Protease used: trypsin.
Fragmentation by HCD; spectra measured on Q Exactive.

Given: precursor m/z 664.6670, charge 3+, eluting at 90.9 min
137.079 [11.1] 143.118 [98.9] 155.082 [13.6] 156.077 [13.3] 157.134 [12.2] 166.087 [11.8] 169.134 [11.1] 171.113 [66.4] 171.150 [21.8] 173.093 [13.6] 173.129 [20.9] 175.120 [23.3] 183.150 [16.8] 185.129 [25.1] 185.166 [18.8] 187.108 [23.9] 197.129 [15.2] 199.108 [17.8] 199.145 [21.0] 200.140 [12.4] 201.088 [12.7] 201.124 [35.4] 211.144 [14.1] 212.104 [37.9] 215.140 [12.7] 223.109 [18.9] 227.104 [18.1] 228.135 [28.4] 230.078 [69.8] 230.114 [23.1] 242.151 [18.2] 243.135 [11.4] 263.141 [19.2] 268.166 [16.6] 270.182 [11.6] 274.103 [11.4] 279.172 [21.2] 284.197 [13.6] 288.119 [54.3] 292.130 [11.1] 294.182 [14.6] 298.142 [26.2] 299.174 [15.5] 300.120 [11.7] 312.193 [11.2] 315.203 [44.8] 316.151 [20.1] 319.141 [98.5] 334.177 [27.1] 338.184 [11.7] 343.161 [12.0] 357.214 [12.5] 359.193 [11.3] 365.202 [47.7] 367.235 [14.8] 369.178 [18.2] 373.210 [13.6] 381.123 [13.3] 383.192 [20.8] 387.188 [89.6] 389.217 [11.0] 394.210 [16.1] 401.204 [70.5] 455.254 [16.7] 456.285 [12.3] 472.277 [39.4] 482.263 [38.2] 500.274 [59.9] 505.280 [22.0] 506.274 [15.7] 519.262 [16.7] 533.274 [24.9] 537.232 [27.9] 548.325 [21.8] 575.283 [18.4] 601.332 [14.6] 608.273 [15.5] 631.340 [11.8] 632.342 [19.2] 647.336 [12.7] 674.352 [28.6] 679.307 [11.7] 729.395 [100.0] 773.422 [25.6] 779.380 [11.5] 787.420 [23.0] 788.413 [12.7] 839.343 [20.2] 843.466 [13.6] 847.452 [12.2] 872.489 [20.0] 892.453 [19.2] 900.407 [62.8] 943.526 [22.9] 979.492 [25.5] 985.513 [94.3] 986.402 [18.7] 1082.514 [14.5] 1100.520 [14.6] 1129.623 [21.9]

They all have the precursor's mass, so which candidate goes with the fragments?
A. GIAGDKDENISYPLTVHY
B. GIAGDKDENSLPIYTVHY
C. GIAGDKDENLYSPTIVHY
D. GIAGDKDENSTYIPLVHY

Candidate A.

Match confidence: very strong
Peak assignments:
319.141: y2
519.262: y4
632.342: y5
729.395: y6
365.202: y6²⁺
892.453: y7
979.492: y8
171.113: b2
242.151: b3
299.174: b4
900.407: b9
1100.520: b11
263.141: b6-NH3²⁺
1082.514: b11-H2O
779.380: b15-NH3²⁺
143.118: a2
294.182: internal PLT-H2O
312.193: internal PLT
338.184: internal TVH